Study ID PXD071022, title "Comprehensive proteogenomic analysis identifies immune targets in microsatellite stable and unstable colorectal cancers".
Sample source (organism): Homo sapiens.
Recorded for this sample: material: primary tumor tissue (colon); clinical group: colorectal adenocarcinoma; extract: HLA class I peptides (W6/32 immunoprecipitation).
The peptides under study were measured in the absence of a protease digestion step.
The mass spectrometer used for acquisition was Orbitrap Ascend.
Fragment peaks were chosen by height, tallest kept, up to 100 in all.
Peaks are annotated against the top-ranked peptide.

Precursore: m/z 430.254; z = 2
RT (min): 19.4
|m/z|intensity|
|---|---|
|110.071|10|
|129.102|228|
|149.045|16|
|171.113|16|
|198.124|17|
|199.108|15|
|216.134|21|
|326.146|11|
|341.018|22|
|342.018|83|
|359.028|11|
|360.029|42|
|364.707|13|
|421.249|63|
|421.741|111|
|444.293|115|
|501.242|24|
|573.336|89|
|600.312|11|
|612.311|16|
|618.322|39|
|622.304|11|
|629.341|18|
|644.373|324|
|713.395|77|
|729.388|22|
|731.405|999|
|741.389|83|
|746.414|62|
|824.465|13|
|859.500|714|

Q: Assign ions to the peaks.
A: 198.12 b2-H2O; 199.11 b2-NH3; 216.13 b2; 364.71 b7 2+; 421.25 precursor-H2O 2+; 421.74 precursor-NH3 2+; 444.29 y4; 573.34 y5; 612.31 b6-NH3; 629.34 b6; 644.37 y6; 713.40 y7-H2O; 731.41 y7; 859.50 precursor

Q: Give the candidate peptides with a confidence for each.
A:
1) KSAEGRVL (99%)

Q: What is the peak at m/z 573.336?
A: Identity of m/z 573.336: y5 - the last 5 residues (EGRVL), charge 1+.

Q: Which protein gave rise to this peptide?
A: 5-aminolevulinate synthase, non-specific, mitochondrial (ALAS1, P13196), residues 493 to 500.